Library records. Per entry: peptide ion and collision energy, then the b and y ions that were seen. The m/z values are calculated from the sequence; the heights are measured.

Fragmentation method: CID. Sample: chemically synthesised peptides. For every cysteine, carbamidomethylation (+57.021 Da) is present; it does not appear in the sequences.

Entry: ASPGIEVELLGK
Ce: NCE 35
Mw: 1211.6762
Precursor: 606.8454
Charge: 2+
productMz: [204.134,256.129,313.151,317.218,394.232,426.235,430.302,450.774,527.811,555.277,559.345,571.327,654.346,658.413,783.388,787.456,896.472,900.540,957.562,1009.556,1054.614,1066.578,1141.646]
rel: [1,1,1,1,1,2,1,1,100,1,1,1,1,1,1,5,1,1,1,2,3,1,1]
ion: ["y2","b3","b4","y3","y7^2","b5","y4","y8^2","y10^2","b6","y5","y11^2","b7","y6","b8","y7","b9","y8","y9","b10","y10","b11","y11"]

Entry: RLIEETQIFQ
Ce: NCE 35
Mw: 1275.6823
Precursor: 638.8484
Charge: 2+
productMz: [270.192,294.145,321.184,371.708,383.277,407.229,435.738,492.280,512.319,535.287,565.814,636.335,641.362,742.409,765.378,870.468,894.420,983.552,1007.504,1130.620]
rel: [1,58,1,1,8,10,2,17,7,6,34,1,1,8,3,26,6,100,1,57]
ion: ["b2","y2","b5^2","b6^2","b3","y3","b7^2","b8^2","b4","y4","b9^2","y5","b5","b6","y6","b7","y7","b8","y8","b9"]

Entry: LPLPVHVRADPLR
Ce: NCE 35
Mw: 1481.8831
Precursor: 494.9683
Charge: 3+
productMz: [175.119,193.132,211.144,250.645,286.164,324.228,329.208,364.214,385.256,413.748,421.281,482.278,520.349,531.812,549.825,580.338,598.351,636.880,654.893,657.408,685.407,727.421,756.477,826.489,963.548,1062.617]
rel: [1,1,12,1,1,7,1,3,17,1,1,5,1,3,19,100,1,41,2,1,26,1,1,1,1,1]
ion: ["y1","y3^2","b2","y4^2","y5^2","b3","b6^2","y6^2","y3","y7^2","b4","y8^2","b5","y9^2","b10^2","y10^2","b11^2","y11^2","b12^2","b6","y12^2","y6","b7","y7","y8","y9"]

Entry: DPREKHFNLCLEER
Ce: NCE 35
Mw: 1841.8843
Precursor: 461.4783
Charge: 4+
productMz: [152.584,175.119,185.098,213.087,217.106,249.619,255.133,273.648,304.156,304.162,313.666,353.663,369.188,382.196,410.205,433.204,433.208,449.228,467.227,492.242,498.231,512.752,540.761,544.275,546.288,569.294,576.626,609.290,626.326,649.309,673.338,705.851,706.319,737.859,763.385,770.372,819.403,864.436,910.453,1024.496]
rel: [1,1,1,1,1,1,1,3,8,8,1,4,1,1,2,100,100,2,1,1,1,2,1,1,21,4,1,1,1,14,1,1,5,1,1,1,1,1,1,1]
ion: ["y2^2","y1","b3^2","b2","y3^2","b4^2","b6^3","y4^2","b7^3","y2","b5^2","y5^2","b3","b6^2","y6^2","y3","b10^3","y10^3","y7^2","y11^3","b4","b8^2","y8^2","y12^3","y4","b9^2","y13^3","y9^2","b5","b10^2","y10^2","b11^2","y5","y11^2","b6","b12^2","y6","y13^2","b7","b8"]

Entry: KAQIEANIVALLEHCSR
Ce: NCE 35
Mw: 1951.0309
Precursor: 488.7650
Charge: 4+
productMz: [175.119,187.085,200.139,211.594,221.145,230.099,262.151,280.124,285.666,305.489,321.184,328.198,329.168,344.645,362.190,378.206,399.885,401.187,422.182,434.748,437.899,441.282,457.729,461.578,484.282,493.248,504.593,519.801,542.287,542.782,559.241,564.303,570.325,576.343,584.974,599.324,632.885,641.362,656.346,688.283,691.864,697.406,755.405,756.385,801.367,812.927,845.951,868.489,876.957,889.467,912.475,967.557,985.488,1038.594,1151.678]
rel: [1,1,1,1,1,1,1,2,2,1,2,2,3,2,9,6,4,6,4,30,5,6,16,12,1,1,1,4,2,100,6,1,14,2,2,10,1,4,6,4,4,1,17,7,2,1,1,10,1,1,1,1,1,1,1]
ion: ["y1","y4^3","b2","y3^2","b4^2","y5^3","y2","y4^2","b5^2","y7^3","b6^2","b3","y8^3","y5^2","y9^3","b7^2","y10^3","y6^2","y3","b8^2","y11^3","b4","y7^2","y12^3","b9^2","y8^2","y13^3","b10^2","y14^3","y9^2","y4","b15^3","b5","b11^2","y15^3","y10^2","b12^2","b6","y11^2","y5","y12^2","b13^2","b7","y13^2","y6","y14^2","b15^2","b8","y15^2","b16^2","y16^2","b9","y8","b10","b11"]

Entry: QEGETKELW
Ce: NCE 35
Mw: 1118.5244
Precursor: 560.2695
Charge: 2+
productMz: [205.097,258.108,288.163,315.130,318.181,337.161,403.208,431.719,444.173,447.224,458.225,496.240,545.220,575.319,673.315,676.366,802.358,805.409,862.430,915.442,991.473]
rel: [100,15,5,4,44,2,1,11,13,9,11,4,10,35,4,97,10,7,56,71,2]
ion: ["y1","b2","y4^2","b3","y2","b6^2","y6^2","y7^2","b4","y3","b8^2","y8^2","b5","y4","b6","y5","b7","y6","y7","b8","y8"]

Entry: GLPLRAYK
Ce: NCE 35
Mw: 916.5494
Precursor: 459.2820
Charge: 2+
productMz: [147.113,171.113,268.166,269.161,269.179,304.698,310.176,325.703,374.229,381.213,381.250,386.229,430.771,537.314,537.351,608.388,650.398,747.451,771.451]
rel: [1,2,1,1,1,1,2,1,100,1,1,1,2,2,2,1,2,19,5]
ion: ["y1","b2","b3","y4^2","b5^2","b6^2","y2","y5^2","y6^2","y3","b4","b7^2","y7^2","y4","b5","b6","y5","y6","b7"]

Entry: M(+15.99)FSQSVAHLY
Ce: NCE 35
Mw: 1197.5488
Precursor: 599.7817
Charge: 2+
productMz: [182.081,295.111,295.165,301.668,345.184,382.143,409.214,432.224,452.703,452.730,503.261,509.245,510.202,526.264,602.330,689.362,696.302,767.339,817.420,904.398,904.452,1017.482,1051.521]
rel: [6,61,61,1,1,13,1,21,47,47,45,97,26,1,1,41,9,7,24,100,100,10,5]
ion: ["y1","b2","y2","y5^2","y6^2","b3","y7^2","y3","b8^2","y8^2","y4","b9^2","b4","y9^2","y5","y6","b6","b7","y7","b8","y8","b9","y9"]

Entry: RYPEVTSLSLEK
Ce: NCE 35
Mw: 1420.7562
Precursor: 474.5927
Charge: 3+
productMz: [147.113,160.589,195.123,209.116,273.637,276.155,295.181,320.172,323.171,338.697,373.695,389.221,389.239,417.211,417.224,438.755,476.271,503.277,517.269,546.267,551.803,589.356,633.335,638.333,645.336,676.388,746.383,777.435,833.415,876.504,1033.531]
rel: [7,1,1,1,5,9,2,3,23,24,100,89,89,19,19,24,1,1,18,43,2,33,3,20,46,61,15,34,3,2,1]
ion: ["y1","b2^2","y3^2","b3^2","b4^2","y2","y5^2","b2","b5^2","y6^2","b6^2","y7^2","y3","b7^2","b3","y8^2","y4","y9^2","b9^2","b4","y10^2","y5","y11^2","b11^2","b5","y6","b6","y7","b7","y8","b9"]

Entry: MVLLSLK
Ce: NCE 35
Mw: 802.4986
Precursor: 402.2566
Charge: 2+
productMz: [147.113,231.116,260.197,287.202,336.736,344.200,347.229,457.284,460.313,544.316,573.397,657.400,672.465]
rel: [1,34,1,1,1,5,4,2,9,1,100,1,20]
ion: ["y1","b2","y2","y5^2","y6^2","b3","y3","b4","y4","b5","y5","b6","y6"]